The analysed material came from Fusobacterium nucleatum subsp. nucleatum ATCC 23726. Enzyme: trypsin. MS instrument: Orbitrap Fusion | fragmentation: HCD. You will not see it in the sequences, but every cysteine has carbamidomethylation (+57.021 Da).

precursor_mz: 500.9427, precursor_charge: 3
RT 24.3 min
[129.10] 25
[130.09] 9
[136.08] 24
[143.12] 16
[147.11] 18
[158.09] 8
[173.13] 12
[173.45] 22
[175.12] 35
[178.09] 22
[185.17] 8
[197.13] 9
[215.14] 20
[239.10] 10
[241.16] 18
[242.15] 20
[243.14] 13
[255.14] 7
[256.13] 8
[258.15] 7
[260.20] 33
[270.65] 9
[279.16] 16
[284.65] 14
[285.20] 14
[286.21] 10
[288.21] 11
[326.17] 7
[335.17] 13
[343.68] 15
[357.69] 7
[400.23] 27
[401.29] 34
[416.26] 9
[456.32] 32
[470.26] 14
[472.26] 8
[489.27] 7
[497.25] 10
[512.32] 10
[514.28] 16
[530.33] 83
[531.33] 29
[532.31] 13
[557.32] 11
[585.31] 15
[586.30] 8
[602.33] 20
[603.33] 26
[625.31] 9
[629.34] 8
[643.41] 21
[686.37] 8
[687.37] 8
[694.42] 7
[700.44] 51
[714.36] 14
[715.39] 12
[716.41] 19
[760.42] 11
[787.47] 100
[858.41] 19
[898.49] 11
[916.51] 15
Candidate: RKN[Deamidated]NAESGIELLR
Probability: 35%
Next best: RKNN[Deamidated]AESGIELLR (5%)
Too few site-determining ions to place the modification firmly.
Neutral mass: 1499.806 Da
Fragment assignments for the leading candidate: [(158.09, "y1-NH3"), (175.12, "y1"), (215.14, "internal-IE-CO"), (243.14, "internal-IE"), (258.15, "internal-SGI"), (284.65, "b5-NH3 2+"), (285.20, "b2"), (288.21, "y2"), (357.69, "b6 2+"), (400.23, "b3"), (401.29, "y3"), (497.25, "b4-NH3"), (512.32, "y4-H2O"), (514.28, "b4"), (530.33, "y4"), (557.32, "a5"), (585.31, "b5"), (643.41, "y5"), (700.44, "y6"), (714.36, "b6"), (787.47, "y7"), (858.41, "b8"), (916.51, "y8")]